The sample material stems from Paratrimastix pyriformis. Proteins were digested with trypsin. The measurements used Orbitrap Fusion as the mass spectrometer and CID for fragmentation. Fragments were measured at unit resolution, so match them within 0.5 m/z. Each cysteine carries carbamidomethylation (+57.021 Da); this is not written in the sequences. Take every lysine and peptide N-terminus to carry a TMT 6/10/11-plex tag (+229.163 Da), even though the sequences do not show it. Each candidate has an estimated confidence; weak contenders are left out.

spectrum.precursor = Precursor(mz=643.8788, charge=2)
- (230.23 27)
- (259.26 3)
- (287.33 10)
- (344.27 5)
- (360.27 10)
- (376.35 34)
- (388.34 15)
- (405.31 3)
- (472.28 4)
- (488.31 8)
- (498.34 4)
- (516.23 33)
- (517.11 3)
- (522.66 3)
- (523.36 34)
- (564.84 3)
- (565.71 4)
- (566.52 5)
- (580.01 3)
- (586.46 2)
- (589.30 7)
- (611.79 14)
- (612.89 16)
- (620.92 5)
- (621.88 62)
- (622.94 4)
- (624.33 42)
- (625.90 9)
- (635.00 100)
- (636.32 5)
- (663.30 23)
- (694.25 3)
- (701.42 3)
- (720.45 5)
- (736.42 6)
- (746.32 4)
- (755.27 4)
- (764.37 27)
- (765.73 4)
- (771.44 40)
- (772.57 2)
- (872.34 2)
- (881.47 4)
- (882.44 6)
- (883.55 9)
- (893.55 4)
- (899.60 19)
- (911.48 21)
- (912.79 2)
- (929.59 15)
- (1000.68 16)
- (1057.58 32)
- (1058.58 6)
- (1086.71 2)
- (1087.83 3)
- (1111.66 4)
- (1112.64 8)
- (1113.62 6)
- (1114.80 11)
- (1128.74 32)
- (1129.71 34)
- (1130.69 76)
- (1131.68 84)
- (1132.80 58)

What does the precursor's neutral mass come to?
With 1.00728 as the proton mass, (m/z − 1.00728) × 2 = 1285.743 Da.

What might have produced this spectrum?
GTQFTFK (0.99)

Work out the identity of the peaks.
p-H2O++ at 635.00; y3 at 624.33; y4 at 771.44; y1 at 376.35; y2 at 523.36; b3 at 516.23; b5 at 764.37; b4 at 663.30; b6 at 911.48; y5 at 899.60; y6 at 1000.68; b2 at 388.34; a2 at 360.27; b1 at 287.33; a6 at 883.55; a3 at 488.31; y5-NH3 at 882.44; a5 at 736.42; b6-H2O at 893.55; y5-H2O at 881.47; b3-H2O at 498.34; b5-H2O at 746.32; b3 iso1 at 517.11; a1 at 259.26; y4 iso1 at 772.57

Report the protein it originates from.
peptidylprolyl isomerase (PAPYR_3706, A0ABQ8UNC5), residues 62 to 68.

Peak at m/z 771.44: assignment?
Assignment for m/z 771.44: y4, i.e. the last 4 residues (FTFK), charge 1+.